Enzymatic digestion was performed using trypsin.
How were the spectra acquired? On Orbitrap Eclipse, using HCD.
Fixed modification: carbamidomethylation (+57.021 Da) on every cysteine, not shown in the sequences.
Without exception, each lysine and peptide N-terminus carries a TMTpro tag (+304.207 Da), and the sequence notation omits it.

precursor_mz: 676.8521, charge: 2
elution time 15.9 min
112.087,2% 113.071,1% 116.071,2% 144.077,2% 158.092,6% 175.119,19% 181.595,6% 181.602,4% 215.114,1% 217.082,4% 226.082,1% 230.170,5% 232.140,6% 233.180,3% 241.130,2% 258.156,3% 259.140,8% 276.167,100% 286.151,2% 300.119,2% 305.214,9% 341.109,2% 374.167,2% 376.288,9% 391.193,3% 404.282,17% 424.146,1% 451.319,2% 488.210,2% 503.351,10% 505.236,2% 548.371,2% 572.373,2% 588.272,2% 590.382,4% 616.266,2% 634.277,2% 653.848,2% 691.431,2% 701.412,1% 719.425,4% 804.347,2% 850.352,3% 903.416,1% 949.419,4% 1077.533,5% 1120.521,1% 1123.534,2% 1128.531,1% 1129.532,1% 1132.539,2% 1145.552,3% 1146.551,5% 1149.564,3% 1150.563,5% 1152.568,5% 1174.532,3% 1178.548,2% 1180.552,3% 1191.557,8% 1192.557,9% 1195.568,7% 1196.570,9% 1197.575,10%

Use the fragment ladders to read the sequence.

From precursor m/z 676.8521 and charge 2+, the neutral mass comes to 1351.690 Da.

From the C-terminus, the y series, with water plus one proton (19.018) as its origin:
y1 175.119: +156.101 = R
y2 276.167: +101.048 = T
y3 391.193: +115.026 = D
y4 505.236: +114.043 = N
y5 634.277: +129.041 = possibly E
y7 850.352: +216.075 = a gap (could be D + T, or E + S, in either order)
y8 949.419: +99.067 = V
How far from the last y ion to MH+? 403.28 = V with the terminal +304.21

b series, read from the N-terminus, beginning at a proton (1.007):
b1 404.282: +403.275 = V with the terminal +304.21
b2 503.351: +99.069 = V
b3 590.382: +87.031 = S
b4 719.425: +129.043 = E
b(n) 1077.533: +358.108 = unidentified residues
The gap from the last b ion to the whole peptide (MH+, less water) is 257.15, which corresponds to a gap (could be R + T, in either order)

Result: VVSE[129.041 Da]NDTR, incomplete where a mass is shown.

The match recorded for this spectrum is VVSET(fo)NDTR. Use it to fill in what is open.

- T(fo): calculated 129.043, observed 129.041
Whole peptide: calculated 1351.690 Da, measured 1351.690.

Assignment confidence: highly likely, 90%
Explained peaks: 276.167 y2 | 175.119 y1 | 404.282 b1 | 503.351 b2 | 376.288 a1 | 305.214 cleaved tag | 259.140 y2-NH3 | 158.092 y1-NH3 | 1077.533 b7 | 949.419 y8 | 217.082 int. SE | 590.382 b3 | 719.425 b4 | 258.156 y2-H2O | 391.193 y3 | 850.352 y7 | 616.266 y5-H2O | 374.167 y3-NH3 | 488.210 y4-NH3 | 505.236 y4 | 634.277 y5 | 112.087 imm R-NH3 | 572.373 b3-H2O | 691.431 a4 | 701.412 b4-H2O